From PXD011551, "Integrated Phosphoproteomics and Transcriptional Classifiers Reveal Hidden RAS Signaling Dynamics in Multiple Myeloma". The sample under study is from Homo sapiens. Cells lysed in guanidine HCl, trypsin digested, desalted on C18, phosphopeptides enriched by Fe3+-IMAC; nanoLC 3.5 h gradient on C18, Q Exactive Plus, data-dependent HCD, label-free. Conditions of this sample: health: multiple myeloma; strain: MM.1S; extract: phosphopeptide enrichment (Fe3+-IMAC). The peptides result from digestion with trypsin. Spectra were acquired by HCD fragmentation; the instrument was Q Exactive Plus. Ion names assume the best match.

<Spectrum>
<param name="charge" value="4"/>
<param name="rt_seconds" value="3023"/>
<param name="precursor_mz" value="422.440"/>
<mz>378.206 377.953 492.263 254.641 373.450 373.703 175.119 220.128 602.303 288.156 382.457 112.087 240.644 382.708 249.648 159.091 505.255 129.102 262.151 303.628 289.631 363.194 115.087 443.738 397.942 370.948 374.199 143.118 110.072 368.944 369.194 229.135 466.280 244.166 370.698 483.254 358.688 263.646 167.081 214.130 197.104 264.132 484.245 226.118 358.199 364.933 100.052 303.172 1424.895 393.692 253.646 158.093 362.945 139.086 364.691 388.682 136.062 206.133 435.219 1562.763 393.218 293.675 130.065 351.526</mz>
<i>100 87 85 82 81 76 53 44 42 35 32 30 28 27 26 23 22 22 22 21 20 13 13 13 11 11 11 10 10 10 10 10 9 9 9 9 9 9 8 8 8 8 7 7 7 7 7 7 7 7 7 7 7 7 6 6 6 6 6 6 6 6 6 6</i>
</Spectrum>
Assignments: [(112.087, "imm R-NH3"), (158.093, "y1-NH3"), (159.091, "imm W"), (175.119, "y1"), (197.104, "b2-NH3"), (214.130, "b2"), (220.128, "b4-H3PO4++"), (262.151, "y2"), (303.628, "b5-H3PO4++"), (370.698, "y6-H2O++"), (397.942, "prec-H3PO4++++"), (435.219, "y7-NH3++"), (443.738, "y7++"), (483.254, "y8-H2O++"), (492.263, "y8++"), (505.255, "y4"), (602.303, "y5")]
Suggested sequence: GRS(+79.97)RS(+79.97)PQRPGWSR
Conf.: 0.99
Could also be: none
Calculated mass: 1685.7301 Da; Matched intensity: 32%; Backbone bonds with an ion: 7 of 12; Protein match: Serine/arginine repetitive matrix protein 2 (SRRM2, Q9UQ35); Location: 532-544; Species: Homo sapiens; Precursor neutral mass: 1685.731 Da; Order not shown by the fragments: G1-R2, S3-S5, Q7-R8, G10-W11